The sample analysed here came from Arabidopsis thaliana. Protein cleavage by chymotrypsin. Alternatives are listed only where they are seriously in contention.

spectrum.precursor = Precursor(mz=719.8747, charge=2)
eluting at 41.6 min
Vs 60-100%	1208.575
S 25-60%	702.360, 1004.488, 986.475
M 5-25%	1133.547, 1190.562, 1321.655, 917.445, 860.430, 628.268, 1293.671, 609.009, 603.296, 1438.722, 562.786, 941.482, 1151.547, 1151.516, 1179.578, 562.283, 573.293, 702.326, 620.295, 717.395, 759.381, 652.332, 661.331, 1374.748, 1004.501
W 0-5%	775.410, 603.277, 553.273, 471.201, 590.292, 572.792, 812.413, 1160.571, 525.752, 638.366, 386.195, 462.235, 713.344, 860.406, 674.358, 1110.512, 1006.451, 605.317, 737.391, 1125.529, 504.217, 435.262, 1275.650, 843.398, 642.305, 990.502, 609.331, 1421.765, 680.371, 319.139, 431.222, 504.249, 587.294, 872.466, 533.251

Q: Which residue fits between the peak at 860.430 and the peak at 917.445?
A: The separation is 57.015, consistent with glycine (G) at residue mass 57.021.

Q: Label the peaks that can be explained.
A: b12 1208.58 | b6 702.36 | b10 1004.49 | b10-H2O 986.48 | b11-H2O 1133.55 | b12-H2O 1190.56 | b13 1321.66 | b9 917.45 | b8 860.43 | b5 603.30 | b11 1151.55 | b7 759.38 | b13-H2O 2+ 652.33 | b13 2+ 661.33 | b6-CH4SO 638.37 | y8 737.39 | b4 504.22 | y4 435.26 | b8-NH3 843.40 | y7 680.37

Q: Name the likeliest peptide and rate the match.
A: M(ox)AERVVGTGSFGIV
Confidence: almost certain

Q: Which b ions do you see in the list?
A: b4, b5, b6, b7, b8, b9, b10, b11, b12 and b13.

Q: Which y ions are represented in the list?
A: y4, y7 and y8.

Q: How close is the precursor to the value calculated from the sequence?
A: The m/z calculates to 719.8716, so the error is +4.3 ppm.

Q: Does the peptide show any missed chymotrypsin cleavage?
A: Missed cleavages: 1; C-terminal to F11.